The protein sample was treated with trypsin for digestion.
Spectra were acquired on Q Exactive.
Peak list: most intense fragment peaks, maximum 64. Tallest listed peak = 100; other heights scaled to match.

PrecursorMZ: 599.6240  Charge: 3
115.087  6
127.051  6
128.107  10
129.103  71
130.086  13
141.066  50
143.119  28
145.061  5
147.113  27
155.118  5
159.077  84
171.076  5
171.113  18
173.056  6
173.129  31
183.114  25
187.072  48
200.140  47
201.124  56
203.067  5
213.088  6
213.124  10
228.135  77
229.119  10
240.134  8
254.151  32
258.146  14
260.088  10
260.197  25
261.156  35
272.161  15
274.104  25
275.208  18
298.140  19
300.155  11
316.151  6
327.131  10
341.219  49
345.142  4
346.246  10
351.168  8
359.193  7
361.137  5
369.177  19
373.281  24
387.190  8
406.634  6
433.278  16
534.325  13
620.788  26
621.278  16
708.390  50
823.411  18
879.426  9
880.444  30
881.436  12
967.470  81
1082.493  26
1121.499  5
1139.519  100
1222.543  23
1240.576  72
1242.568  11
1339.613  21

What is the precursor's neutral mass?
Evaluating 3 × (m/z − 1.00728) gives 1795.850 Da.

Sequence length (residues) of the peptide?
19 residues.

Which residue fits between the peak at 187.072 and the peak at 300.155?
Difference 113.083, in line with leucine or isoleucine (L/I) (residue mass 113.084).

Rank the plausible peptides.
ADLSAVTGDSGDSSTSAKK (99%)

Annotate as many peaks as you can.
147.113 (y1) | 275.208 (y2) | 346.246 (y3) | 433.278 (y4) | 534.325 (y5) | 708.390 (y7) | 823.411 (y8) | 880.444 (y9) | 967.470 (y10) | 1082.493 (y11) | 1139.519 (y12) | 1240.576 (y13) | 620.788 (y13^2+) | 187.072 (b2) | 300.155 (b3) | 387.190 (b4) | 129.103 (y1-H2O) | 130.086 (y1-NH3) | 1121.499 (y12-H2O) | 369.177 (b4-H2O) | 159.077 (a2) | 272.161 (a3) | 359.193 (a4) | 127.051 (internal SG-H2O) | 143.119 (internal AV-CO) | 145.061 (internal SG) | 171.113 (internal AV) | 173.056 (internal GD) | 173.129 (internal LS-CO) | 183.114 (internal LS-H2O) | 200.140 (internal AK) | 201.124 (internal LS) | 203.067 (internal DS) | 229.119 (internal DL) | 240.134 (internal SAV-H2O) | 258.146 (internal SAV) | 260.088 (internal GDS) | 274.104 (internal TGD) | 298.140 (internal DLS-H2O) | 316.151 (internal DLS) | 361.137 (internal TGDS)

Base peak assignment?
The peak at m/z 1139.519 comes from y12, that is, the last 12 residues (GDSGDSSTSAKK), charge 1+.

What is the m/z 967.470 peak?
At m/z 967.470: y10, corresponding to the last 10 residues (SGDSSTSAKK), charge 1+.

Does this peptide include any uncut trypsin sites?
1: after K18.

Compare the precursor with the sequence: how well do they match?
The calculated m/z is 599.6218, so the error is +3.7 ppm.